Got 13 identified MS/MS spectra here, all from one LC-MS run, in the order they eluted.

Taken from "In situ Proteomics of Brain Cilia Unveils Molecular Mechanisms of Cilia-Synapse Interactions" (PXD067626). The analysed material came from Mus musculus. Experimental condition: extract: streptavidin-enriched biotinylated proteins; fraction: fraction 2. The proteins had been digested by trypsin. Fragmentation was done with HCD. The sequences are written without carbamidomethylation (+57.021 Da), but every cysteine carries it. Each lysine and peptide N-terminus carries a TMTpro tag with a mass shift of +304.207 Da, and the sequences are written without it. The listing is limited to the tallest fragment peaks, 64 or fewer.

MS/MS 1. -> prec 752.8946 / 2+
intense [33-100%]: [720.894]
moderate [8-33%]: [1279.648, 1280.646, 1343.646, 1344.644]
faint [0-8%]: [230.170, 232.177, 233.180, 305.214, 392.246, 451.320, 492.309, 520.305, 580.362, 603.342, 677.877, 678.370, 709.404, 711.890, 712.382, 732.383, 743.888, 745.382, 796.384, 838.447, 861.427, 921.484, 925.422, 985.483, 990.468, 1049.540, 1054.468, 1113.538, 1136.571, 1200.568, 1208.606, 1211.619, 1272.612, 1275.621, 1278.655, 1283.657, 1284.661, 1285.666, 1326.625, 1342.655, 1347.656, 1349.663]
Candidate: SQM(+15.99)EEEK (90%)
Bond coverage: 6 of 6 | Measured neutral mass: 1503.775 Da
Ions assigned: 451.320 [y1 +K]; 580.362 [y2 +E]; 709.404 [y3 +E]; 838.447 [y4 +E]; 985.483 [y5 +M(+15.99)]; 1113.538 [y6 +Q]; 392.246 [b1 +S]; 520.305 [b2 +Q]; 796.384 [b4 +M(+15.99)E]; 925.422 [b5 +E]; 1054.468 [b6 +E]; 921.484 [y5-CH4SO]; 1049.540 [y6-CH4SO]; 603.342 [b3-CH4SO]; 732.383 [b4-CH4SO]; 861.427 [b5-CH4SO]; 990.468 [b6-CH4SO]; 492.309 [a2]; 720.894 [prec-CH4SO 2+]; 743.888 [prec-H2O 2+]; 305.214 [cleaved tag]

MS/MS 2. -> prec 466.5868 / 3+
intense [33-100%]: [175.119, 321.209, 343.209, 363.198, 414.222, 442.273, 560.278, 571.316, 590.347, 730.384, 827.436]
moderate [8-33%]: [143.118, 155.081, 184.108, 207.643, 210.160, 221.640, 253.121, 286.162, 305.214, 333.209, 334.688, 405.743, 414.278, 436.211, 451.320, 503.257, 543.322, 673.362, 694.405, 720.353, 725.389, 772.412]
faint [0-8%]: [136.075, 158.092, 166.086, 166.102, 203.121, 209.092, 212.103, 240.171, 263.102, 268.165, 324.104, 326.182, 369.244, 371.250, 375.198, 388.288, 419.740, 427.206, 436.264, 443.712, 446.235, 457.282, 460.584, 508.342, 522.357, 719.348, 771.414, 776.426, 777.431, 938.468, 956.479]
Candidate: HEPGLGGAAER (99%)
Bond coverage: 9 of 10 | Measured neutral mass: 1396.739 Da
Ions assigned: 175.119 [y1 +R]; 375.198 [y3 +AE]; 446.235 [y4 +A]; 503.257 [y5 +G]; 560.278 [y6 +G]; 673.362 [y7 +L]; 730.384 [y8 +G]; 827.436 [y9 +P]; 414.222 [y9 2+]; 956.479 [y10 +E]; 442.273 [b1 +H]; 221.640 [b1 2+]; 571.316 [b2 +E]; 286.162 [b2 2+]; 334.688 [b3 2+ +P]; 725.389 [b4 +G]; 363.198 [b4 2+]; 419.740 [b5 2+ +L]; 158.092 [y1-NH3]; 938.468 [y10-H2O]; 414.278 [a1]; 543.322 [a2]; 460.584 [prec-H2O 3+]; 155.081 [internal-PG]; 268.165 [internal-PGL]; 305.214 [cleaved tag]

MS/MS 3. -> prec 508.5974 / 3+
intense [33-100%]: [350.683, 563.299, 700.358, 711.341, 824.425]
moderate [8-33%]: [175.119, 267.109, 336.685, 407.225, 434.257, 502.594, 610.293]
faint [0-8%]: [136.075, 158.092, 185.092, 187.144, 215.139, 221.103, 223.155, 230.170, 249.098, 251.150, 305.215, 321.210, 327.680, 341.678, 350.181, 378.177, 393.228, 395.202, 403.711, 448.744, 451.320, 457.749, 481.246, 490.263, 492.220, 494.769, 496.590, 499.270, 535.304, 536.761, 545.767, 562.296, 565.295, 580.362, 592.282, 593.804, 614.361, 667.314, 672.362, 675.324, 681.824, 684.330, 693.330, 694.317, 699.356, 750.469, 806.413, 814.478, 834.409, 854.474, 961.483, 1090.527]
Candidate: EEHLTTNGYR (99%)
Bond coverage: 8 of 9 | Measured neutral mass: 1522.770 Da
Ions assigned: 175.119 [y1 +R]; 395.202 [y3 +GY]; 610.293 [y5 +TN]; 711.341 [y6 +T]; 824.425 [y7 +L]; 961.483 [y8 +H]; 481.246 [y8 2+]; 1090.527 [y9 +E]; 545.767 [y9 2+]; 434.257 [b1 +E]; 563.299 [b2 +E]; 700.358 [b3 +H]; 350.683 [b3 2+]; 407.225 [b4 2+ +L]; 457.749 [b5 2+ +T]; 565.295 [b7 2+ +TN]; 593.804 [b8 2+ +G]; 158.092 [y1-NH3]; 378.177 [y3-NH3]; 492.220 [y4-NH3]; 592.282 [y5-H2O]; 693.330 [y6-H2O]; 694.317 [y6-NH3]; 806.413 [y7-H2O]; 403.711 [y7-H2O 2+]; 536.761 [y9-H2O 2+]; 341.678 [b3-H2O 2+]; 448.744 [b5-H2O 2+]; 499.270 [b6-H2O 2+]; 535.304 [a2]; 672.362 [a3]; 502.594 [prec-H2O 3+]; 187.144 [internal-LT-CO]; 215.139 [internal-LT]; 223.155 [internal-HL-CO]; 249.098 [internal-EH-H2O]; 251.150 [internal-HL]; 267.109 [internal-EH]; 136.075 [immonium Y]; 305.215 [cleaved tag]

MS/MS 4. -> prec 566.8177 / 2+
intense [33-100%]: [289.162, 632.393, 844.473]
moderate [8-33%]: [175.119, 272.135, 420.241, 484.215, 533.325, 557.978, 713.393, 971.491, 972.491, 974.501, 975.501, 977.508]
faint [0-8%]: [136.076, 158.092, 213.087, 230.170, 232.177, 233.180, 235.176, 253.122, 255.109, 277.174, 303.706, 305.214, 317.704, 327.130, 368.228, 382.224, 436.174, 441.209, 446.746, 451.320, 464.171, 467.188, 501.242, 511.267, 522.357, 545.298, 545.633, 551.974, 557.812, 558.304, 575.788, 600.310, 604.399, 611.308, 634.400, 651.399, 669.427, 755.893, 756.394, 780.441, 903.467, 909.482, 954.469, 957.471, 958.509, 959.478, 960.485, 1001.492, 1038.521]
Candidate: DLVPDNR (95%)
Bond coverage: 5 of 6 | Measured neutral mass: 1131.621 Da
Ions assigned: 175.119 [y1 +R]; 289.162 [y2 +N]; 501.242 [y4 +PD]; 600.310 [y5 +V]; 713.393 [y6 +L]; 420.241 [b1 +D]; 533.325 [b2 +L]; 632.393 [b3 +V]; 844.473 [b5 +PD]; 958.509 [b6 +N]; 158.092 [y1-NH3]; 272.135 [y2-NH3]; 484.215 [y4-NH3]; 604.399 [a3]; 557.812 [prec-H2O 2+]; 558.304 [prec-NH3 2+]; 213.087 [internal-PD]; 327.130 [internal-PDN]; 305.214 [cleaved tag]

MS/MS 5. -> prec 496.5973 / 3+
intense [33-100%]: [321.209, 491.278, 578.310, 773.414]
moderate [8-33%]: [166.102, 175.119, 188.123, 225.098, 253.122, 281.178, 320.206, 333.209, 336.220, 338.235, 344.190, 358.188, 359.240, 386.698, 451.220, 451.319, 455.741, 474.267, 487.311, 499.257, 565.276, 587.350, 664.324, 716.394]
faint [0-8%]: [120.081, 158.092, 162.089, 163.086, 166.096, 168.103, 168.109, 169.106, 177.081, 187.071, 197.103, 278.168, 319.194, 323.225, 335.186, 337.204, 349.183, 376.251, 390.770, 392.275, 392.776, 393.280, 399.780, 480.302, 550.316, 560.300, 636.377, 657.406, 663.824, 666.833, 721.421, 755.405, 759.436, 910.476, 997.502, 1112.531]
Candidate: ADSHGELDLAR (99%)
Bond coverage: 9 of 10 | Measured neutral mass: 1486.770 Da
Ions assigned: 175.119 [y1 +R]; 359.240 [y3 +LA]; 474.267 [y4 +D]; 587.350 [y5 +L]; 716.394 [y6 +E]; 773.414 [y7 +G]; 910.476 [y8 +H]; 455.741 [y8 2+]; 997.502 [y9 +S]; 499.257 [y9 2+]; 1112.531 [y10 +D]; 376.251 [b1 +A]; 491.278 [b2 +D]; 578.310 [b3 +S]; 358.188 [b4 2+ +H]; 386.698 [b5 2+ +G]; 451.220 [b6 2+ +E]; 565.276 [b8 2+ +LD]; 158.092 [y1-NH3]; 755.405 [y7-H2O]; 560.300 [b3-H2O]; 349.183 [b4-H2O 2+]; 550.316 [a3]; 187.071 [internal-GE]; 197.103 [internal-SH-CO]; 225.098 [internal-SH]

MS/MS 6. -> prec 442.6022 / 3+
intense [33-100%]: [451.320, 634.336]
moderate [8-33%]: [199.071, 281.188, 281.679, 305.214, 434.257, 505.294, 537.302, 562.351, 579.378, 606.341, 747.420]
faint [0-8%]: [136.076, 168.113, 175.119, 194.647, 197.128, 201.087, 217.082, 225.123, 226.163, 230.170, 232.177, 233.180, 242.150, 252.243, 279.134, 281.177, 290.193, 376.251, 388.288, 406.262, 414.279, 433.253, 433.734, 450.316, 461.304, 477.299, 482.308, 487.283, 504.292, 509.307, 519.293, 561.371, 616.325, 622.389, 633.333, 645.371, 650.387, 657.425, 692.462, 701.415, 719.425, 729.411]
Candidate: EAELGAK (95%)
Bond coverage: 5 of 6 | Measured neutral mass: 1324.785 Da
Ions assigned: 451.320 [y1 +K]; 226.163 [y1 2+]; 579.378 [y3 +GA]; 290.193 [y3 2+]; 692.462 [y4 +L]; 434.257 [b1 +E]; 505.294 [b2 +A]; 634.336 [b3 +E]; 747.420 [b4 +L]; 561.371 [y3-H2O]; 562.351 [y3-NH3]; 281.679 [y3-NH3 2+]; 487.283 [b2-H2O]; 616.325 [b3-H2O]; 729.411 [b4-H2O]; 406.262 [a1]; 477.299 [a2]; 606.341 [a3]; 719.425 [a4]; 201.087 [internal-AE]; 242.150 [internal-LGA]; 305.214 [cleaved tag]

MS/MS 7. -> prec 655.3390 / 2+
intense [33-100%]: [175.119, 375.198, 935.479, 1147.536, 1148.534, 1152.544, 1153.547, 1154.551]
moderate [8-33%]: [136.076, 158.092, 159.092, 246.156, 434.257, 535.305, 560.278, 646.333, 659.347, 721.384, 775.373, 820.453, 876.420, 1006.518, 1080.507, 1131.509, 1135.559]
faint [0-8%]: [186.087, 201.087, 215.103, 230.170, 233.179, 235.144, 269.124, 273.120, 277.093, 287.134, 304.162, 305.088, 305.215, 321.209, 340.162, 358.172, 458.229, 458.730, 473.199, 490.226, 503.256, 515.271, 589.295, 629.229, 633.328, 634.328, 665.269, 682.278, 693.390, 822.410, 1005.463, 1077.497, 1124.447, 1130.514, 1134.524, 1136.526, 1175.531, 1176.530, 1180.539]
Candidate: ETWVDAER (99%)
Bond coverage: 7 of 7 | Measured neutral mass: 1308.663 Da
Ions assigned: 175.119 [y1 +R]; 304.162 [y2 +E]; 375.198 [y3 +A]; 490.226 [y4 +D]; 589.295 [y5 +V]; 775.373 [y6 +W]; 876.420 [y7 +T]; 434.257 [b1 +E]; 535.305 [b2 +T]; 721.384 [b3 +W]; 820.453 [b4 +V]; 935.479 [b5 +D]; 1006.518 [b6 +A]; 1135.559 [b7 +E]; 158.092 [y1-NH3]; 287.134 [y2-NH3]; 358.172 [y3-NH3]; 473.199 [y4-NH3]; 693.390 [a3]; 646.333 [prec-H2O 2+]; 201.087 [internal-AE]; 215.103 [internal-VD]; 159.092 [immonium W]; 305.215 [cleaved tag]

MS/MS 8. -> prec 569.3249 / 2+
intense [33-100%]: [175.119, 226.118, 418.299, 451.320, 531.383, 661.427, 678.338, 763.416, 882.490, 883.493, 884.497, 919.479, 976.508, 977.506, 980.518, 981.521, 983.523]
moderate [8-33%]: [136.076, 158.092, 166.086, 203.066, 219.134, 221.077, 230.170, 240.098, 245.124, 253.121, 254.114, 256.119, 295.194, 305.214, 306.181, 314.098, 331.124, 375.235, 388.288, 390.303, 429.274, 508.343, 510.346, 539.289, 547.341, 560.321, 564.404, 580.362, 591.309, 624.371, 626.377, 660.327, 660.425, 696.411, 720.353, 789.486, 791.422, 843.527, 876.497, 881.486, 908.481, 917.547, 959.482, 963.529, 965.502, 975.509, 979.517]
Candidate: LESELSR (95%)
Bond coverage: 5 of 6 | Measured neutral mass: 1136.635 Da
Ions assigned: 175.119 [y1 +R]; 375.235 [y3 +LS]; 591.309 [y5 +SE]; 720.353 [y6 +E]; 418.299 [b1 +L]; 547.341 [b2 +E]; 763.416 [b4 +SE]; 876.497 [b5 +L]; 963.529 [b6 +S]; 158.092 [y1-NH3]; 245.124 [y2-NH3]; 390.303 [a1]; 560.321 [prec-H2O 2+]; 305.214 [cleaved tag]

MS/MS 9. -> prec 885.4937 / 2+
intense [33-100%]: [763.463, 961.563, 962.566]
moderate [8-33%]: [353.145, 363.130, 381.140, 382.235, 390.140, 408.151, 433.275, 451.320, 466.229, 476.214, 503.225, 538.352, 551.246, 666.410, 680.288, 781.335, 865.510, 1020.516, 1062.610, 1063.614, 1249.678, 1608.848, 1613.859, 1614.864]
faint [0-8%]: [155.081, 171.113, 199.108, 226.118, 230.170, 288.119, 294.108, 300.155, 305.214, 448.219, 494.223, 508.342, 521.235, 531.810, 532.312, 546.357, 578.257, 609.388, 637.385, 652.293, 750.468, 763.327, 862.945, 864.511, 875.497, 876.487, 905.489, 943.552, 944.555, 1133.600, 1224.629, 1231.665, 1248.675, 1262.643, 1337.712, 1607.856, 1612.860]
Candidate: QITEEDLEGK (90%)
Bond coverage: 7 of 9 | Measured neutral mass: 1768.973 Da
Ions assigned: 451.320 [y1 +K]; 508.342 [y2 +G]; 637.385 [y3 +E]; 750.468 [y4 +L]; 1224.629 [y8]; 1337.712 [y9 +I]; 433.275 [b1 +Q]; 546.357 [b2 +I]; 905.489 [b5 +TEE]; 1020.516 [b6 +D]; 1133.600 [b7 +L]; 1262.643 [b8 +E]; 876.487 [prec-H2O 2+]; 305.214 [cleaved tag]

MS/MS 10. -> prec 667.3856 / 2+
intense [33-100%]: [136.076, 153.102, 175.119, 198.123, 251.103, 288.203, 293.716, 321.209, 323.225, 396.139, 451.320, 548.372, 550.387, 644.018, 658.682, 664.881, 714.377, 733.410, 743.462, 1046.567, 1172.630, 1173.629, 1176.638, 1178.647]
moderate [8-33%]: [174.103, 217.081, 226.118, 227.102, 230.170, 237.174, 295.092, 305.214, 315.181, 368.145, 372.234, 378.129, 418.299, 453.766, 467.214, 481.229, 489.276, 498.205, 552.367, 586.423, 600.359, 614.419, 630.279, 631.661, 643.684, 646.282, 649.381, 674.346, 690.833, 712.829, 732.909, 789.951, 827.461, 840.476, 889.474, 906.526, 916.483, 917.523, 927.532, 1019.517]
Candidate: LLEQEEIR (90%)
Bond coverage: 5 of 7 | Measured neutral mass: 1332.757 Da
Ions assigned: 175.119 [y1 +R]; 288.203 [y2 +I]; 674.346 [y5 +QEE]; 418.299 [b1 +L]; 917.523 [b5]; 1046.567 [b6 +E]; 305.214 [cleaved tag]

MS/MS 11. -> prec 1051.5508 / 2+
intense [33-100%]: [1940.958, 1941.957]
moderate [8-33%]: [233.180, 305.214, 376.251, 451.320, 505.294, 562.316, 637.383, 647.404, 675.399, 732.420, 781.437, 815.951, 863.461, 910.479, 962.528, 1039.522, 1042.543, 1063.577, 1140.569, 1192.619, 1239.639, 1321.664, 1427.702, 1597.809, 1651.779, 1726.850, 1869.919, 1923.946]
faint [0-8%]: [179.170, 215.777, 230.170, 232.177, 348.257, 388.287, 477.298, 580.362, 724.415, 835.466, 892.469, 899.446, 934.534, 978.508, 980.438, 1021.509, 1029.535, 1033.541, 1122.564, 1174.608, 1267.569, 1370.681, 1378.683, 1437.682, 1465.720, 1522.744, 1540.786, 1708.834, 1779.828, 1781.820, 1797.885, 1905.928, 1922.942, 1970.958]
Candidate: AEGLGMVTEEGSGEK (99%)
Bond coverage: 14 of 14 | Measured neutral mass: 2101.087 Da
Ions assigned: 451.320 [y1 +K]; 580.362 [y2 +E]; 637.383 [y3 +G]; 724.415 [y4 +S]; 781.437 [y5 +G]; 910.479 [y6 +E]; 1039.522 [y7 +E]; 1140.569 [y8 +T]; 1239.639 [y9 +V]; 1370.681 [y10 +M]; 1427.702 [y11 +G]; 1540.786 [y12 +L]; 1597.809 [y13 +G]; 1726.850 [y14 +E]; 376.251 [b1 +A]; 505.294 [b2 +E]; 562.316 [b3 +G]; 675.399 [b4 +L]; 732.420 [b5 +G]; 863.461 [b6 +M]; 962.528 [b7 +V]; 1063.577 [b8 +T]; 1192.619 [b9 +E]; 1321.664 [b10 +E]; 1378.683 [b11 +G]; 1465.720 [b12 +S]; 1522.744 [b13 +G]; 1651.779 [b14 +E]; 892.469 [y6-H2O]; 1021.509 [y7-H2O]; 1122.564 [y8-H2O]; 1708.834 [y14-H2O]; 1174.608 [b9-H2O]; 348.257 [a1]; 477.298 [a2]; 647.404 [a4]; 835.466 [a6]; 934.534 [a7]; 1042.543 [prec-H2O 2+]; 305.214 [cleaved tag]

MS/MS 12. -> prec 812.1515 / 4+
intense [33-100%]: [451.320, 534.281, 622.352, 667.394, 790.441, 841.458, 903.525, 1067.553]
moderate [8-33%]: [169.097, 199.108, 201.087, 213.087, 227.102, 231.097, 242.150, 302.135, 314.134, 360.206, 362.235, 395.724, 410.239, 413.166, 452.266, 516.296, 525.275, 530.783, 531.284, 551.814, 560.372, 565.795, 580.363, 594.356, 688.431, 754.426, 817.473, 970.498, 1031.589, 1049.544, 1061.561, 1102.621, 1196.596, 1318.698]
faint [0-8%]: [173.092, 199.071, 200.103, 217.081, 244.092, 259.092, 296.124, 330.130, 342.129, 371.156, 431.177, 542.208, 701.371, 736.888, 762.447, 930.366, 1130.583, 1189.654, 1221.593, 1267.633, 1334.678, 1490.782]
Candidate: GPYPALQASETAEETEAEPESSSEK (99%)
Bond coverage: 18 of 24 | Measured neutral mass: 3244.577 Da
Ions assigned: 451.320 [y1 +K]; 580.363 [y2 +E]; 667.394 [y3 +S]; 754.426 [y4 +S]; 841.458 [y5 +S]; 970.498 [y6 +E]; 1067.553 [y7 +P]; 534.281 [y7 2+]; 1196.596 [y8 +E]; 1267.633 [y9 +A]; 362.235 [b1 +G]; 622.352 [b3 +PY]; 790.441 [b5 +PA]; 903.525 [b6 +L]; 1031.589 [b7 +Q]; 1102.621 [b8 +A]; 1189.654 [b9 +S]; 1318.698 [b10 +E]; 1490.782 [b12 +TA]; 1049.544 [y7-H2O]; 525.275 [y7-H2O 2+]; 594.356 [a3]; 762.447 [a5]; 169.097 [internal-PA]; 173.092 [internal-TA]; 199.071 [internal-SE-H2O]; 199.108 [internal-EP-CO]; 200.103 [internal-QA]; 201.087 [internal-AE]; 213.087 [internal-ET-H2O]; 217.081 [internal-SE]; 227.102 [internal-EP]; 231.097 [internal-ET]; 242.150 [internal-LQ]; 259.092 [internal-EE]; 296.124 [internal-PES-H2O]; 302.135 [internal-ETA]; 314.134 [internal-PES]; 330.130 [internal-AEE]; 410.239 [internal-PALQ]; 431.177 [internal-ETAE]

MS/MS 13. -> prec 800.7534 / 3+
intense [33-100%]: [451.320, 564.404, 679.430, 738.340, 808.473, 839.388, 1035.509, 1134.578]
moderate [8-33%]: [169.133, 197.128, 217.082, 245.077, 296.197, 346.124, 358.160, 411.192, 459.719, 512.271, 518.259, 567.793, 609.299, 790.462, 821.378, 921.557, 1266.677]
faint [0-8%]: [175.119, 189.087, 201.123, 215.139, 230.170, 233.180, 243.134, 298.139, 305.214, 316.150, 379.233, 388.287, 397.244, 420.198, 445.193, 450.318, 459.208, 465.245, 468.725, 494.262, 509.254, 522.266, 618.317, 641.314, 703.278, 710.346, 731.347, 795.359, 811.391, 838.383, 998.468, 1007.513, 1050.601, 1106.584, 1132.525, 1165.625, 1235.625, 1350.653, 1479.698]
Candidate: CGSETPVVTDELEDLK (99%)
Bond coverage: 14 of 15 | Measured neutral mass: 2399.238 Da
Ions assigned: 451.320 [y1 +K]; 564.404 [y2 +L]; 679.430 [y3 +D]; 808.473 [y4 +E]; 921.557 [y5 +L]; 1050.601 [y6 +E]; 1165.625 [y7 +D]; 1266.677 [y8 +T]; 465.245 [b1 +C]; 522.266 [b2 +G]; 609.299 [b3 +S]; 738.340 [b4 +E]; 839.388 [b5 +T]; 1035.509 [b7 +PV]; 1134.578 [b8 +V]; 1235.625 [b9 +T]; 1350.653 [b10 +D]; 1479.698 [b11 +E]; 790.462 [y4-H2O]; 821.378 [b5-H2O]; 710.346 [a4]; 811.391 [a5]; 1007.513 [a7]; 1106.584 [a8]; 169.133 [internal-PV-CO]; 189.087 [internal-SE-CO]; 197.128 [internal-PV]; 201.123 [internal-VT]; 215.139 [internal-EL-CO]; 217.082 [internal-SE]; 243.134 [internal-EL]; 245.077 [internal-DE]; 296.197 [internal-PVV]; 298.139 [internal-VTD-H2O]; 316.150 [internal-VTD]; 346.124 [internal-TDE]; 358.160 [internal-DEL]; 397.244 [internal-TPVV]; 445.193 [internal-VTDE]; 459.208 [internal-TDEL]; 512.271 [internal-PVVTD]; 641.314 [internal-PVVTDE]; 305.214 [cleaved tag]